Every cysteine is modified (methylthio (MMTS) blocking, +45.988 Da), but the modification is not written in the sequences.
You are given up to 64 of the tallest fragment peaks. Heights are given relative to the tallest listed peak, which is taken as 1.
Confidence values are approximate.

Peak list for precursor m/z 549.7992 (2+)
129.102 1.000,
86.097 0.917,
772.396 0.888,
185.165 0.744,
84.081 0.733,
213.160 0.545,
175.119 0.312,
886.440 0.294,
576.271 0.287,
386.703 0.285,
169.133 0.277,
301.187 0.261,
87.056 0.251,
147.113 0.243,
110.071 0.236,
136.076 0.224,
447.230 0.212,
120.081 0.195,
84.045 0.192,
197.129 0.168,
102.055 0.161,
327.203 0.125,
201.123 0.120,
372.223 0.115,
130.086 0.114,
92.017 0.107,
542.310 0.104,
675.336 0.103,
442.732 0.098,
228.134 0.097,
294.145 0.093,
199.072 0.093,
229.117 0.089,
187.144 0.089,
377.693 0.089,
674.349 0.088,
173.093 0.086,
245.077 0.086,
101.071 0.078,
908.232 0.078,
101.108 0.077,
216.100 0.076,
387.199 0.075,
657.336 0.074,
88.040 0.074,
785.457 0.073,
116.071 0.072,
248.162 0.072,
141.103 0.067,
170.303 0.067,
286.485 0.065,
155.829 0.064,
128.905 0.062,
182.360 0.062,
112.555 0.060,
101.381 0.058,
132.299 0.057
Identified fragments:
m/z 175.119: y1
m/z 447.230: y4
m/z 576.271: y5
m/z 675.336: y6
m/z 772.396: y7
m/z 386.703: y7 2+
m/z 886.440: y8
m/z 213.160: b2
m/z 327.203: b3
m/z 657.336: y6-H2O
m/z 377.693: y7-H2O 2+
m/z 185.165: a2
m/z 169.133: PV-CO internal
m/z 197.129: PV internal
m/z 201.123: VE-CO internal
m/z 216.100: SQ internal
m/z 228.134: LN internal
m/z 229.117: VE internal
m/z 84.045: immonium E-H2O
m/z 86.097: immonium L/I
m/z 87.056: immonium N
m/z 101.071: immonium Q
m/z 102.055: immonium E
Peptide call: VLNPVESQGR (prob. 99%)
Mods: none; Molecular formula: C46H79N15O16; Mass error: +0.8 ppm; Explained intensity: 56%; Cleavages seen: 6 of 9; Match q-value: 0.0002; Precursor neutral mass: 1097.584 Da; Residues whose order the peaks leave open: V1-L2, S7-G9

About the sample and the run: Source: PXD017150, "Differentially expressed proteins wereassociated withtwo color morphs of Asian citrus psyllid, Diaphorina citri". The material is from Diaphorina citri. Peptides were produced with trypsin as the protease. Acquired on Q Exactive.